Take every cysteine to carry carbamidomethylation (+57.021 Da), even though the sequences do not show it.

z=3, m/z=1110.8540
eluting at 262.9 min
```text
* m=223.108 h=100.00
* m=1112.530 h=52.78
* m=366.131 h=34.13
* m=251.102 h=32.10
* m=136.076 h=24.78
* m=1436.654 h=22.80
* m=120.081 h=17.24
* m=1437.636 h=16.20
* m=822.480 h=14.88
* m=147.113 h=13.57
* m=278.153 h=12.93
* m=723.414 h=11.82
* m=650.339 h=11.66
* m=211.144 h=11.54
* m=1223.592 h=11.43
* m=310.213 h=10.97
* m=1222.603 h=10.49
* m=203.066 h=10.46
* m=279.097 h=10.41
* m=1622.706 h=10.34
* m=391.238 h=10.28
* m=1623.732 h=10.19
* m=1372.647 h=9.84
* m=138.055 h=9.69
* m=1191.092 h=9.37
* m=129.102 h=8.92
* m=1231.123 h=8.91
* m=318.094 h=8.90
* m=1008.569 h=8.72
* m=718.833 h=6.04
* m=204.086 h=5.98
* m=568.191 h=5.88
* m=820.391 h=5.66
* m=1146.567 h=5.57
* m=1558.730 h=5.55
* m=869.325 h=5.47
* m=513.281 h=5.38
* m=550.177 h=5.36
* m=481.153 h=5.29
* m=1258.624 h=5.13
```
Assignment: SYDSDFTAPLVLYHVWPALM(ox)ENDCVIMK
Posterior probability: 0.90
Mods: oxidation on M20
Error: -1.4 ppm
Explained intensity: 70%
Cleavages seen: 10 of 27
From protein: Mitochondria-eating protein (SPATA18, Q8TC71)
Residues: 456-483
Residues whose order the peaks leave open: S1-Y2, S4-D5, F6-A8, P9-V15, P17-D23, C24-V25
Labelled peaks:
  120.081 immonium F
  129.102 y1-H2O
  136.076 immonium Y
  147.113 y1
  203.066 internal DS
  211.144 internal PL
  223.108 a2
  251.102 b2
  278.153 y2
  279.097 internal YD
  310.213 internal PLV
  318.094 internal DSD
  366.131 b3
  391.238 y3
  481.153 internal YDSD
  513.281 internal VLYH
  550.177 b5-H2O
  568.191 b5
  650.339 y5
  718.833 y12++
  723.414 internal PLVLYH
  869.325 b8-H2O
  1222.603 y20++
  1436.654 y12
  1558.730 y13-CH4SO
  1622.706 y13

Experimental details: Source species: Homo sapiens. Recorded for this sample: material: ejaculated spermatozoa. For digestion, trypsin was used. The peptide ions were fragmented by HCD.